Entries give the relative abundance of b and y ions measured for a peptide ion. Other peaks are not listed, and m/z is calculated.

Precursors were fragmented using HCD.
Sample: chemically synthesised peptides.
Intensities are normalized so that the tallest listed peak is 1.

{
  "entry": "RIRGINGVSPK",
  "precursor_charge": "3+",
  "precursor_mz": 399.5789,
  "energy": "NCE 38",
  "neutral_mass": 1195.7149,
  "ms2": [[147.113,0.31,"y1"],[213.650,0.04,"b3^2"],[242.161,0.04,"b4^2"],[244.166,0.29,"y2"],[270.192,0.02,"b2"],[298.703,0.03,"b5^2"],[331.198,0.07,"y3"],[355.725,0.17,"b6^2"],[384.235,1.00,"b7^2"],[433.770,0.31,"b8^2"],[477.286,0.27,"b9^2"],[483.315,0.02,"b4"],[487.287,0.03,"y5"],[596.399,0.02,"b5"],[767.464,0.11,"b7"],[866.532,0.06,"b8"]]
}

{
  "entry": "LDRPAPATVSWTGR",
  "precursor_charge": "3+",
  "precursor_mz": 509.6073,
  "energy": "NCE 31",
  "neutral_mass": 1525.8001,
  "ms2": [[175.119,0.04,"y1"],[229.118,0.01,"b2"],[232.140,0.05,"y2"],[260.137,0.02,"y4^2"],[277.158,0.02,"b5^2"],[303.653,0.02,"y5^2"],[325.685,0.07,"b6^2"],[333.188,0.22,"y3"],[353.188,0.01,"y6^2"],[361.203,0.03,"b7^2"],[385.219,0.04,"b3"],[411.727,0.07,"b8^2"],[461.261,0.01,"b9^2"],[482.272,0.01,"b4"],[504.777,0.01,"b10^2"],[519.267,0.32,"y4"],[553.309,0.26,"b5"],[606.299,1.00,"y5"],[649.852,0.01,"y12^2"],[650.362,0.01,"b6"],[705.368,0.19,"y6"],[707.365,0.02,"y13^2"],[721.399,0.21,"b7"],[806.416,0.11,"y7"],[822.447,0.29,"b8"],[877.453,0.03,"y8"],[921.515,0.05,"b9"],[1008.547,0.02,"b10"]]
}

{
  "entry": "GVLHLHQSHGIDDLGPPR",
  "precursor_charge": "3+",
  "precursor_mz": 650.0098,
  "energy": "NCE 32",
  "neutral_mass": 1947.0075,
  "ms2": [[270.181,0.08,"b3"],[426.246,0.19,"y4"],[505.270,0.14,"b9^2"],[520.324,0.16,"b5"],[533.781,0.38,"b10^2"],[538.778,0.33,"y10^2"],[539.330,0.68,"y5"],[654.357,0.36,"y6"],[705.350,0.33,"b13^2"],[714.853,0.95,"y13^2"],[769.384,0.33,"y7"],[771.395,0.47,"y14^2"],[839.924,0.42,"y15^2"],[872.474,0.12,"b8"],[939.489,1.00,"y9"],[1076.548,0.18,"y10"],[1163.580,0.11,"y11"]]
}

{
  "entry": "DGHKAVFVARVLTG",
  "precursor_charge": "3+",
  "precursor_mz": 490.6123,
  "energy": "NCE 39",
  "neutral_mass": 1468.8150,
  "ms2": [[173.056,0.03,"b2"],[177.087,0.35,"y2"],[255.127,0.02,"b5^2"],[290.171,0.02,"y3"],[304.661,0.06,"b6^2"],[310.115,0.50,"b3"],[378.195,0.06,"b7^2"],[427.730,0.01,"b8^2"],[438.210,0.25,"b4"],[509.247,0.43,"b5"],[541.299,0.37,"b10^2"],[545.341,0.17,"y5"],[590.833,0.12,"b11^2"],[608.315,0.26,"b6"],[616.378,1.00,"y6"],[647.375,0.04,"b12^2"],[715.446,0.61,"y7"],[755.383,0.08,"b7"],[854.452,0.01,"b8"],[862.515,0.19,"y8"],[925.489,0.01,"b9"],[961.583,0.01,"y9"],[1032.620,0.01,"y10"]]
}

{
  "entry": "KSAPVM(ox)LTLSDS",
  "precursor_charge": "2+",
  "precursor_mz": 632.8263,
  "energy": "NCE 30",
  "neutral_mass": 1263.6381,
  "ms2": [[106.050,0.36,"y1"],[216.134,0.10,"b2"],[221.077,1.00,"y2"],[287.171,0.43,"b3"],[308.109,0.54,"y3"],[315.668,0.36,"b6^2"],[372.210,0.13,"b7^2"],[384.224,0.02,"b4"],[421.193,0.21,"y4"],[422.733,0.59,"b8^2"],[479.276,0.12,"b9^2"],[483.293,0.35,"b5"],[522.241,0.13,"y5"],[522.792,0.17,"b10^2"],[580.305,0.03,"b11^2"],[630.328,0.41,"b6"],[635.325,0.06,"y6"],[743.412,0.53,"b7"],[782.360,0.04,"y7"],[844.460,0.76,"b8"],[957.544,0.79,"b9"],[978.481,0.09,"y9"],[1044.576,0.37,"b10"],[1049.518,0.01,"y10"],[1159.603,0.13,"b11"]]
}

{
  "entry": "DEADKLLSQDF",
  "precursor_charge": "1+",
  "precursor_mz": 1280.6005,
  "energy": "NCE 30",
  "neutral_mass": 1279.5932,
  "ms2": [[245.077,0.24,"b2"],[316.114,0.14,"b3"],[431.141,0.38,"b4"],[559.236,0.28,"b5"],[672.320,1.00,"b6"],[785.404,0.63,"b7"],[850.467,0.07,"y7"],[872.436,0.12,"b8"],[965.494,0.10,"y8"],[1000.495,0.11,"b9"],[1115.521,0.14,"b10"]]
}

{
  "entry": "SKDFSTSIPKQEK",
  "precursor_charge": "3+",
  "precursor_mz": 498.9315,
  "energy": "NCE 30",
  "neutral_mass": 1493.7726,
  "ms2": [[147.113,0.18,"y1"],[216.134,0.16,"b2"],[315.184,0.44,"y5^2"],[331.161,0.08,"b3"],[371.727,0.04,"y6^2"],[404.214,0.05,"y3"],[465.766,0.06,"y8^2"],[509.282,0.15,"y9^2"],[532.309,0.05,"y4"],[582.817,0.08,"y10^2"],[610.320,0.05,"b11^2"],[629.362,1.00,"y5"],[640.330,0.69,"y11^2"],[666.309,0.04,"b6"],[704.378,0.05,"y12^2"],[742.446,0.06,"y6"],[753.341,0.25,"b7"],[829.478,0.09,"y7"],[866.425,0.04,"b8"],[930.525,0.07,"y8"],[1017.557,0.09,"y9"]]
}